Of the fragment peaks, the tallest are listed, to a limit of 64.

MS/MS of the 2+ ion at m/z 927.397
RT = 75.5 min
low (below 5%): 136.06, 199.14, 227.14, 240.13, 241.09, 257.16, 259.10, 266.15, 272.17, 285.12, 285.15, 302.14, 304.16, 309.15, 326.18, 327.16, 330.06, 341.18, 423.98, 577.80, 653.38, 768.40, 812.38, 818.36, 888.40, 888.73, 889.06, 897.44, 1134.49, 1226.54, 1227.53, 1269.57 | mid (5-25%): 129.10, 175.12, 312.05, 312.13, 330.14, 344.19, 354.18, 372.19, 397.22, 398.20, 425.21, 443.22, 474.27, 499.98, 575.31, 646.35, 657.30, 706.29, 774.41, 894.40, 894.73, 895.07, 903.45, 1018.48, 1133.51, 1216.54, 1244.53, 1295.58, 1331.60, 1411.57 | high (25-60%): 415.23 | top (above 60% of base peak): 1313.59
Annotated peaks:
- y_12-H3PO4, 1313.59
- a_6, 415.23
- b_6-H2O, 425.21
- b_5, 330.14
- y_12, 1411.57
- y_12-H3PO4++, 657.30
- b_5-H2O, 312.13
- y_9, 1018.48
- y_12++, 706.29
- y_5, 575.31
- b_6, 443.22
- y_6, 646.35
- y_8, 903.45
- y_4, 474.27
- y_11-H3PO4, 1216.54
- y_1, 175.12
- y_7, 774.41
- y_10, 1133.51
- int(SGGG), 259.10
- y_2, 304.16
- a_5, 302.14
- int(GGGI), 285.15
First choice: ASGGGIPT(ph)DDEQATGLER
P(correct): 99%
Modifications: phosphorylation on T8; Calculated monoisotopic mass: 1852.7840 Da; Matched intensity: 61%; Cleavages seen: 11 of 17; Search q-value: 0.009; Neutral mass: 1852.779 Da; Termini: one end was not made by the enzyme

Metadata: The study covers Macaca mulatta and Rattus norvegicus. Sample conditions: material: dorsolateral prefrontal cortex; time: 25.3 years of age; age group: aged; extract: heat-stable fraction, TiO2 phosphopeptide enrichment. Enzyme used for proteolysis: trypsin. Acquisition instrument: Q Exactive.